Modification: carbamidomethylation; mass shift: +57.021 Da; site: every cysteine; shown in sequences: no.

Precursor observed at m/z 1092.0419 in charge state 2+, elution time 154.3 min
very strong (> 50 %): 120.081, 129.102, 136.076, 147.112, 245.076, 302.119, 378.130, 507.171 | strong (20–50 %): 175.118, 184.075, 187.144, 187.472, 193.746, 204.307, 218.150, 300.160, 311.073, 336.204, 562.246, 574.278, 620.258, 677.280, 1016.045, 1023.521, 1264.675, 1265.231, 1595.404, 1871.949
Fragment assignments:
147.112  y1
218.150  y2
1023.521  y9
1264.675  y11
378.130  b3
507.171  b4
620.258  b5
677.280  b6
129.102  y1-H2O
245.076  DE internal
120.081  Imm-F
136.076  Imm-Y
Proposed sequence: (+27.99)-SFDELGEIIQSVYEDLVAK
Confidence: 0.40
Competing matches: something else 0.60
Precursor neutral mass: 2182.069 Da

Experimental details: The sample was taken from Mus musculus. Sample conditions: genotype: wild type; material: skeletal muscle; extract: integral membrane fraction (carbonate-extracted); time: adult. Digest: trypsin.